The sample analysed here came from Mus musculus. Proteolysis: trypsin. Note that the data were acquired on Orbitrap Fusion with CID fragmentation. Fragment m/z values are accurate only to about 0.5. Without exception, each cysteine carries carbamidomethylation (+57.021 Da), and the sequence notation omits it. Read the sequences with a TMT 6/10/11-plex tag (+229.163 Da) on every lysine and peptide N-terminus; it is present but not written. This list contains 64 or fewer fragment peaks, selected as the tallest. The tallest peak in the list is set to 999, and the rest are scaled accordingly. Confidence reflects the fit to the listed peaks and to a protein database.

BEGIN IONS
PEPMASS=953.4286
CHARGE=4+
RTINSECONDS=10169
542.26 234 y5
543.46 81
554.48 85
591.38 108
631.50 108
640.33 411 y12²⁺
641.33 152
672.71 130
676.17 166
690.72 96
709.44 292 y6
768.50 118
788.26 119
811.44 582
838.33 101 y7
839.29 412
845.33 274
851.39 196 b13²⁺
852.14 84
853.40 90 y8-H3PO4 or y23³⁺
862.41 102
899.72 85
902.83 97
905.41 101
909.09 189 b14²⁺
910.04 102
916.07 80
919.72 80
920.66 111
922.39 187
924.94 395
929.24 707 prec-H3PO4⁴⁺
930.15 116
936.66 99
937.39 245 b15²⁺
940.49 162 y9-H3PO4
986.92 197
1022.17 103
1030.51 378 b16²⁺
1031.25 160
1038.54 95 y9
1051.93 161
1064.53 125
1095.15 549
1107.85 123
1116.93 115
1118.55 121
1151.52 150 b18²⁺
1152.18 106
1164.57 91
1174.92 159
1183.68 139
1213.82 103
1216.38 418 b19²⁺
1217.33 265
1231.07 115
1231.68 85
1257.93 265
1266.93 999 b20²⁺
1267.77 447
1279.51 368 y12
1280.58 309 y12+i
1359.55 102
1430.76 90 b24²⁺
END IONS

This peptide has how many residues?
The peptide is 32 residues long.

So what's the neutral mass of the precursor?
3809.685 Da = 4 × (m/z − 1.00728).

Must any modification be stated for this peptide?
Yes, the peptide carries phosphorylation on S27.

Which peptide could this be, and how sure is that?
SFADENNVFHDPVDGWQNETPSGSLES[+79.9663]PAQAR
Assignment confidence: 98%

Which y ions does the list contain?
y5, y6, y7, y9 and y12.

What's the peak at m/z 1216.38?
That peak, m/z 1216.38, is b19²⁺: the first 19 residues (SFADENNVFHDPVDGWQNE), charge 2+.

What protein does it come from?
Isoform 2 of Ankyrin-3 (Ank3, G5E8K5-2), residues 1534 to 1565 (shared; other genes: 4).